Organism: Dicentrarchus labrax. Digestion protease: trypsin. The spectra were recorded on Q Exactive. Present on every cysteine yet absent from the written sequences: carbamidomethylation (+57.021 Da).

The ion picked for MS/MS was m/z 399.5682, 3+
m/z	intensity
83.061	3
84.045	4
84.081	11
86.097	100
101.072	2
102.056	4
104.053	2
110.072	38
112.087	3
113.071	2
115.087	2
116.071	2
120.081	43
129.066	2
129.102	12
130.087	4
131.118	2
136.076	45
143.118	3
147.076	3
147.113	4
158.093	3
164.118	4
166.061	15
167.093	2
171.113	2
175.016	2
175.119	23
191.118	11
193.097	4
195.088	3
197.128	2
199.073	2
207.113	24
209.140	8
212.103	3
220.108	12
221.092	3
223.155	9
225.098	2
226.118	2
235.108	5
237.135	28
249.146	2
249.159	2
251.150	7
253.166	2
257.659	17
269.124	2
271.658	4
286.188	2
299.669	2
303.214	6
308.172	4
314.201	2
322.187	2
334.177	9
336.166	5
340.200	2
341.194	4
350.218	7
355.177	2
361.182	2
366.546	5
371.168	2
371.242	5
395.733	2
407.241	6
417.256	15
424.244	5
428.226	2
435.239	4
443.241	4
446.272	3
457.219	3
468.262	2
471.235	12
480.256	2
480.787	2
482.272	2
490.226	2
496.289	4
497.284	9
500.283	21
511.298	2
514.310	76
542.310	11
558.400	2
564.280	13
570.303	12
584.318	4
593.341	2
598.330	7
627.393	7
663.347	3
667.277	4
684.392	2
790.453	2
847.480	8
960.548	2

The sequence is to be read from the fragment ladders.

The 3+ precursor at m/z 399.5682 corresponds to a neutral mass of 1195.683 Da.

Take water plus a proton (19.018) as the start and read the y series from the C-terminus:
y1 175.119: +156.101 = R
y2 303.214: +128.095 = K
y3 417.256: +114.042 = N
y4 514.310: +97.054 = P
y5 627.393: +113.083 = L/I
y6 790.453: +163.060 = Y
y7 847.480: +57.027 = G
The whole peptide (MH+) lies 349.21 above the last y ion, matching an open gap

Start at 1.007 (a proton) and follow the b series from the N-terminus:
b2 237.135: +236.128 = perhaps H + V (order unknown)
b3 350.218: +113.083 = L/I
b4 407.241: +57.023 = G
b5 570.303: +163.062 = Y

That gives (236.128 Da)LGYLPNKR; these steps do not settle the rest. Any L could be I.

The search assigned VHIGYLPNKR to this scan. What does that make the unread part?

VH accounts for the 236.128 gap (calc. 236.127).
Whole peptide: calculated 1195.683 Da, measured 1195.683.

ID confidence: 0.99
Ion assignments:
175.119: y1
303.214: y2
417.256: y3
514.310: y4
257.659: y4 2+
627.393: y5
314.201: y5 2+
790.453: y6
395.733: y6 2+
847.480: y7
424.244: y7 2+
480.787: y8 2+
366.546: y9 3+
237.135: b2
350.218: b3
407.241: b4
570.303: b5
158.093: y1-NH3
286.188: y2-NH3
497.284: y4-NH3
249.146: y4-NH3 2+
209.140: a2
542.310: a5
143.118: internal IG-CO
171.113: internal IG
193.097: internal GY-CO
212.103: internal PN
221.092: internal GY
223.155: internal HI-CO
251.150: internal HI
308.172: internal HIG
334.177: internal IGY
340.200: internal PNK
471.235: internal HIGY
84.081: K-NH3 immonium
86.097: L/I immonium
110.072: H immonium
112.087: R-NH3 immonium
136.076: Y immonium